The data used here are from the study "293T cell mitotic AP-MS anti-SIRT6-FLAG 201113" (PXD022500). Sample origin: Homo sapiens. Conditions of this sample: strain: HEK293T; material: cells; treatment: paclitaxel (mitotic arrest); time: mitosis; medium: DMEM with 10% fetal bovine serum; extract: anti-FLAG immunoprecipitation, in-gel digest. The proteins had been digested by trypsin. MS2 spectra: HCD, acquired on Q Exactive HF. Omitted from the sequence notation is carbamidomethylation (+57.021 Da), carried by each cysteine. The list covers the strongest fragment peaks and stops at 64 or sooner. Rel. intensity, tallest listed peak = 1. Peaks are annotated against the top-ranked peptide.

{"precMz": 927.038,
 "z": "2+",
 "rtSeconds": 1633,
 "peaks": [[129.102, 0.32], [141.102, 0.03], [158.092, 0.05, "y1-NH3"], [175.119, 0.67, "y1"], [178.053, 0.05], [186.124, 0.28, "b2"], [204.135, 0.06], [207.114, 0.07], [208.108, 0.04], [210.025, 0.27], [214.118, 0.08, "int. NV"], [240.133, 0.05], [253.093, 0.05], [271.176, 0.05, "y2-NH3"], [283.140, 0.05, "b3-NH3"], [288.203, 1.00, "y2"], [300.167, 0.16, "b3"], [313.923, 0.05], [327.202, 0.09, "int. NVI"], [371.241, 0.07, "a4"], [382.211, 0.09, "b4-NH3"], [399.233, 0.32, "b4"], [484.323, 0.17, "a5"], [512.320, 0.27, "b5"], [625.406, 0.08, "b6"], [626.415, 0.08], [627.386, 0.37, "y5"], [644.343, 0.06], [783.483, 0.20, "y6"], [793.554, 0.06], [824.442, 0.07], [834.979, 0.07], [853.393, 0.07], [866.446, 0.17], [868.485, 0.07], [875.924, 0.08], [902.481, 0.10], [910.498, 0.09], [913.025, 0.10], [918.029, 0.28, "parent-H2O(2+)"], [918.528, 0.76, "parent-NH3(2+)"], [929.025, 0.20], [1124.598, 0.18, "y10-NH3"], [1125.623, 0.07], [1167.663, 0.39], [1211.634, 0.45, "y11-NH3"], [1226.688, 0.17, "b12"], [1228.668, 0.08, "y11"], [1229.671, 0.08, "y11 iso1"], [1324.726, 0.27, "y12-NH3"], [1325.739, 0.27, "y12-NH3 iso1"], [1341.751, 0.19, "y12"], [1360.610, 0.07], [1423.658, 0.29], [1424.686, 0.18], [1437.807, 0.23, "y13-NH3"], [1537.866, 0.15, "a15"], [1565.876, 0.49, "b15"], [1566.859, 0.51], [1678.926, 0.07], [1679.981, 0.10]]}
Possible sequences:
* GKNVIISSAAERPLEIR	99%
PTMs: none
Molecular formula: C80H141N25O25
Bonds covered: 9 of 16
Observed mass: 1852.061 Da